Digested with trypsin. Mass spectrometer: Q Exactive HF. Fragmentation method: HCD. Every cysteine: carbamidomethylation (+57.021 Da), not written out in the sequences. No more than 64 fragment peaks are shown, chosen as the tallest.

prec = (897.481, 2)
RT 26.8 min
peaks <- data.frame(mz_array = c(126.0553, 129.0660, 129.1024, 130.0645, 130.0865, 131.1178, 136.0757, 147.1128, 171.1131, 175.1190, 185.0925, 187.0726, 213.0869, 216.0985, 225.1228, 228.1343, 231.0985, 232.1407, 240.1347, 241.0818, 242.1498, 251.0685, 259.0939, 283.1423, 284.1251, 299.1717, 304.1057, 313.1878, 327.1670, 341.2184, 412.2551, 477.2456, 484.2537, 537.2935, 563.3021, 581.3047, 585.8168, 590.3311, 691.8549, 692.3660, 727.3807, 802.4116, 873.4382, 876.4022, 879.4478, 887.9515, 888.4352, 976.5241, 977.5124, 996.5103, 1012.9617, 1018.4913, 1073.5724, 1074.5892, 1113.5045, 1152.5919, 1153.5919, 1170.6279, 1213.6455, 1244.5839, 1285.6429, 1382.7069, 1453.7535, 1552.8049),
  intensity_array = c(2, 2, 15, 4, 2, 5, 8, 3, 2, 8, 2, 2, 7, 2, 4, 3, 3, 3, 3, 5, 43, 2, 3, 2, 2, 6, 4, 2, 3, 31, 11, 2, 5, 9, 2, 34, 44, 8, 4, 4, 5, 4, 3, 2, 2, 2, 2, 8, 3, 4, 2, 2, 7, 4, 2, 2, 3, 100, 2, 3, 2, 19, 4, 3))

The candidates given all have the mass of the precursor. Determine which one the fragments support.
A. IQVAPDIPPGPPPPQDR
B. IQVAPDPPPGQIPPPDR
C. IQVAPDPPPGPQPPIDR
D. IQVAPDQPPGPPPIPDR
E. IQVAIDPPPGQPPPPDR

B; IQVAPDPPPGQIPPPDR. Matched b and y ions: 12 for A, 18 for B, 15 for C, 12 for D and 12 for E.

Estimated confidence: very high, 99%
Labelled peaks: 1170.6279 (y11); 585.8168 (y11^2); 242.1498 (b2); 581.3047 (y5); 341.2184 (b3); 1382.7069 (y13); 412.2551 (b4); 537.2935 (y10^2); 976.5241 (y9); 590.3311 (int PPPGQI); 175.1190 (y1); 1073.5724 (y10); 213.0869 (int PD); 299.1717 (int QVA); 727.3807 (y14^2); 484.2537 (y4); 1453.7535 (y14); 225.1228 (b2-NH3); 691.8549 (y13^2); 228.1343 (int QV); 1153.5919 (y11-NH3); 1552.8049 (y15); 1213.6455 (b12); 563.3021 (y5-H2O); 1285.6429 (y12); 283.1423 (int PGQ); 477.2456 (int PPPGQ); 171.1131 (int VA); 284.1251 (int APD); 185.0925 (int PD-CO)